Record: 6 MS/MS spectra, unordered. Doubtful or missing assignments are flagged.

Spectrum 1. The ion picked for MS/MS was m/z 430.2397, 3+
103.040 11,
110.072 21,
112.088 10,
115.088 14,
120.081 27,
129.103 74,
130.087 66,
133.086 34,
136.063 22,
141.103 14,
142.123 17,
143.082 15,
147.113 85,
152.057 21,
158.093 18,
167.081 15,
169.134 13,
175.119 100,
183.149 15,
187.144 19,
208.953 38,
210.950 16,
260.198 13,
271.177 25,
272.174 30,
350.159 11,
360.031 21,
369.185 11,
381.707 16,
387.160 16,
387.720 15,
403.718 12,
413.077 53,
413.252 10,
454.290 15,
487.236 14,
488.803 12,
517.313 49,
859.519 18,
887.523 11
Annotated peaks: 147.113 [y1], 260.198 [y2], 454.290 [y8(2+)], 129.103 [y1-H2O], 130.087 [y1-NH3], 488.803 [y9-H3PO4(2+)], 187.144 [a2], 112.088 [R-NH3 immonium]
What it could be:
- LTS[Phospho]PIRPSPIK: 85%
- another sequence or form: 15%
Formula: C55H98N15O18P
Share of listed intensity explained: 29%
Bonds covered: 3 of 10
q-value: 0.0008
Protein match: Borealin N-terminal domain-containing protein (NCU02983, Q1K945)
Location: 154-164

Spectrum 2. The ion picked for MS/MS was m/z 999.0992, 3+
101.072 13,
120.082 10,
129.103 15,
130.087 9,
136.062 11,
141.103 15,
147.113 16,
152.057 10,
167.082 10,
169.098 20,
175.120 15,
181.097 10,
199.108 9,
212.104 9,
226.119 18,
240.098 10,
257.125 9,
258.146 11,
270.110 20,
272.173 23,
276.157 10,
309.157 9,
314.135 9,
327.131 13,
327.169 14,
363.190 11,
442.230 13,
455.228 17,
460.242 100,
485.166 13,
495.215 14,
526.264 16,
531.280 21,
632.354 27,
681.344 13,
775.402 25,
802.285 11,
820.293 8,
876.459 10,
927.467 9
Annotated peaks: 147.113 [y1], 276.157 [y2], 363.190 [y3], 460.242 [y4], 531.280 [y5], 775.402 [y7], 820.293 [b8], 129.103 [y1-H2O], 130.087 [y1-NH3], 258.146 [y2-H2O], 442.230 [y4-H2O], 485.166 [b5-H2O], 802.285 [b8-H2O], 141.103 [internal AP-CO], 169.098 [internal AP], 181.097 [internal TP-H2O], 199.108 [internal TP], 212.104 [internal GPG], 226.119 [internal PAG], 257.125 [internal QQ], 270.110 [internal PGD], 309.157 [internal PTQ-H2O], 314.135 [internal PSE], 327.131 [internal GPGD], 327.169 [internal PTQ], 455.228 [internal PTQQ], 526.264 [internal PTQQA], 101.072 [Q immonium], 120.082 [F immonium]
What it could be:
- EGSNDSETPTQQAPAGPGDITS[Phospho]PFAPSEK: 65%
- EGSNDSETPTQQAPAGPGDIT[Phospho]SPFAPSEK: 15%
- another sequence or form: 20%
Protein match: Mucin-7 (NCU02952, Q7SHF2)
Location: 58-86

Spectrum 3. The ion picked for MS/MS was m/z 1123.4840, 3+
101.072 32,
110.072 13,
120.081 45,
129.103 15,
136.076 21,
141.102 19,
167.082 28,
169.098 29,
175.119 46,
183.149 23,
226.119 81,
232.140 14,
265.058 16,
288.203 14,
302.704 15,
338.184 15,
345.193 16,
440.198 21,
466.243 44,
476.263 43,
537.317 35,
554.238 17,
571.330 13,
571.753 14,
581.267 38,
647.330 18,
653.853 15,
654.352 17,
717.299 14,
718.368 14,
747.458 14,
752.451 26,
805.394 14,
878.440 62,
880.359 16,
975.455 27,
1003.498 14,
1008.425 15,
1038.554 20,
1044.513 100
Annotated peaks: 175.119 [y1], 338.184 [y2], 466.243 [y3], 581.267 [y4], 878.440 [y7], 571.753 [y9(2+)], 226.119 [b3], 1008.425 [b9], 1044.513 [y9-H3PO4], 101.072 [a2], 141.102 [internal AP-CO], 169.098 [internal AP], 265.058 [internal PS[Phospho]], 440.198 [internal PPMN], 554.238 [internal PPMNN], 120.081 [F immonium], 136.076 [Y immonium]
What it could be:
- GAPPMNNYYPAGMPAGFGGFQTPS[Phospho]PSIDQYR: 90%
Formula: C148H211N38O47PS2
Share of listed intensity explained: 58%
Bonds covered: 8 of 30
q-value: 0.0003
Protein match: RNA binding protein Jsn1 (NCU06199, Q7SBC4)
Location: 1090-1120

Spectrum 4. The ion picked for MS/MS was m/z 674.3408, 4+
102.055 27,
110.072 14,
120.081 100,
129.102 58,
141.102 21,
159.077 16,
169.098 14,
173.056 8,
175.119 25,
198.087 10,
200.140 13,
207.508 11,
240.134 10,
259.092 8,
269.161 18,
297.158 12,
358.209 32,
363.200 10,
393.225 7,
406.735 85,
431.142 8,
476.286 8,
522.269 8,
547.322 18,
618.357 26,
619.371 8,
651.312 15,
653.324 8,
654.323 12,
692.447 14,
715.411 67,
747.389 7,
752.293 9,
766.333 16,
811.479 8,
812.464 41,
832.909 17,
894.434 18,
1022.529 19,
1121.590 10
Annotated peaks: 175.119 [y1], 363.200 [y3], 476.286 [y4], 547.322 [y5], 618.357 [y6], 715.411 [y7], 358.209 [y7(2+)], 812.464 [y8], 406.735 [y8(2+)], 198.087 [b3-H3PO4], 297.158 [b4-H3PO4], 653.324 [b7-H3PO4], 141.102 [internal PA-CO], 169.098 [internal PA], 240.134 [internal PAA], 102.055 [E immonium], 110.072 [H immonium]
What it could be:
- AGS[Phospho]VENLAALLHMHSTAVPPAALTSR: 65%
- AGSVENLAALLHMHS[Phospho]TAVPPAALTSR: 15%
- AGSVENLAALLHMHST[Phospho]AVPPAALTSR: 10%
Protein match: CreD protein (NCU03887, Q7RZE0)
Location: 413-438

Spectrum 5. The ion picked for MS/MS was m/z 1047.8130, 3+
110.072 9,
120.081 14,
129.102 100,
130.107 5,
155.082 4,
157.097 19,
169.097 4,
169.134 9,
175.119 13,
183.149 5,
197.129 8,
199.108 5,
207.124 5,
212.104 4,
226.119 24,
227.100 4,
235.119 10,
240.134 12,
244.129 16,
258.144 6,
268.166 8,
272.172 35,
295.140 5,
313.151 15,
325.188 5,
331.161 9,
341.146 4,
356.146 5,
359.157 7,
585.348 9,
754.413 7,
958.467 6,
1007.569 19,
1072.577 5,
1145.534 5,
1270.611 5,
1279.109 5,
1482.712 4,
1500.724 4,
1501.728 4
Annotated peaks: 175.119 [y1], 272.172 [y2], 1072.577 [y10], 1500.724 [y14], 157.097 [b2], 244.129 [b3], 359.157 [b4], 754.413 [b8], 1482.712 [y14-H2O], 1145.534 [y21-H3PO4(2+)], 1279.109 [y24-H3PO4(2+)], 226.119 [b3-H2O], 341.146 [b4-H2O], 129.102 [a2], 331.161 [a4], 169.097 [internal AP], 169.134 [internal PV-CO], 197.129 [internal PV], 199.108 [internal TP], 207.124 [internal PH-CO], 235.119 [internal PH], 268.166 [internal PVA], 356.146 [internal PEE], 110.072 [H immonium], 120.081 [F immonium], 130.107 [a2 13C], 1501.728 [y14 13C]
What it could be:
- GVSDKPVAPEEMS[Phospho]PHPDDTPAPLFSTSPR: 60%
- GVSDKPVAPEEMSPHPDDT[Phospho]PAPLFSTSPR: 25%
- another sequence or form: 15%
Protein match: Extragenic suppressor of kinetochore protein 1 (NCU15835, V5IMC7)
Location: 595-623

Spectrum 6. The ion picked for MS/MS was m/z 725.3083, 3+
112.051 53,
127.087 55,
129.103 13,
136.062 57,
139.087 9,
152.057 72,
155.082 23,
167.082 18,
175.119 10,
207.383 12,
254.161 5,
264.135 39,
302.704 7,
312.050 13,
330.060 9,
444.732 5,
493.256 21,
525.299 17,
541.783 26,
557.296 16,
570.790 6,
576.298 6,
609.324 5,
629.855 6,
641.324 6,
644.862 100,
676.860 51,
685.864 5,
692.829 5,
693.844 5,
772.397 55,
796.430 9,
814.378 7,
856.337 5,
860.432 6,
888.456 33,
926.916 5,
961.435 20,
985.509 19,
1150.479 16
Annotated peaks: 175.119 [y1], 772.397 [y7], 570.790 [y10(2+)], 692.829 [y12(2+)], 814.378 [y15(2+)], 155.082 [b2], 961.435 [y18-H3PO4(2+)], 127.087 [a2]
What it could be:
- GPPS[Phospho]QAGDEDRPDPSPTNTR: 90%
Formula: C84H133N28O38P
Share of listed intensity explained: 21%
Bonds covered: 6 of 19
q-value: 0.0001
Protein match: Calcium permease (NCU05360, Q1K8L3)
Location: 2-21

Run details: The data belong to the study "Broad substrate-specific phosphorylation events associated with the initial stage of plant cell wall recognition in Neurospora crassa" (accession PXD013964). The sample under study is from Neurospora crassa. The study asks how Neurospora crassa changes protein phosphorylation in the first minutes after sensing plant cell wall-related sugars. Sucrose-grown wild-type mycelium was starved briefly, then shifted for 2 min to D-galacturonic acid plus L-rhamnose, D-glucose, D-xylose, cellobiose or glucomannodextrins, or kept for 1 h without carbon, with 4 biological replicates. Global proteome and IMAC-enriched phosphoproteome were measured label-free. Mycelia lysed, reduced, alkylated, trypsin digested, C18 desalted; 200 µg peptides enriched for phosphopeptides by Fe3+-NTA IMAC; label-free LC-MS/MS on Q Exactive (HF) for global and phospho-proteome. Proteolysis was carried out with trypsin.